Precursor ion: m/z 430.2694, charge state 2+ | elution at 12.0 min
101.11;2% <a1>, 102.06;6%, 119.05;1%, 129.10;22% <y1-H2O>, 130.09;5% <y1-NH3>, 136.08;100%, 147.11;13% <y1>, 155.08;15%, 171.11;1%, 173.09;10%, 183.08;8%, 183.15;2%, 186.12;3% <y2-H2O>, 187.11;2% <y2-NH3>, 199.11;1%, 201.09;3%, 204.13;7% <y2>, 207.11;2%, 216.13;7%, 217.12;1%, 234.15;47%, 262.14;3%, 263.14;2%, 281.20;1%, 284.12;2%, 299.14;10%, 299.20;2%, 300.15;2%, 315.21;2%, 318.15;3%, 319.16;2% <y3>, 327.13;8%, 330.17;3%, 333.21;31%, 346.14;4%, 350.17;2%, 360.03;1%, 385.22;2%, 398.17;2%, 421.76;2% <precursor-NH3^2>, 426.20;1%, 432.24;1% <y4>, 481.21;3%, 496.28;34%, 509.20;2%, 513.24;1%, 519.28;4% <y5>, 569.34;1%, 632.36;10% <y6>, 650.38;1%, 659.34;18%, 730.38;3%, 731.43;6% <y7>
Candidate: KVISLDGK
Match probability: 0.90
Competing matches: none
PTMs: none
Elemental formula: C38H70N10O12
Monoisotopic mass: 858.5175 Da
Bond coverage: 7 of 7
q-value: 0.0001
Protein's organism: Methanococcus maripaludis
Residues the ladder does not order: none
Likely interfering peptide: EAYYVSK (2+), giving 201.09 -> b2, 234.15 -> y2, 333.21 -> y3, 496.28 -> y4, 659.34 -> y5, 730.38 -> y6

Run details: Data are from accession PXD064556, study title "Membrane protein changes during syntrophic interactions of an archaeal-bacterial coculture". Species listed for the study: Nitratidesulfovibrio vulgaris str. Hildenborough and Methanococcus maripaludis S2. Sample details: treatment: monoculture; material: whole cells; medium: CCMA medium, anaerobic, 37 °C; time: stationary phase. For digestion, trypsin was used. Precursors were fragmented using HCD; instrument: Orbitrap Exploris 480.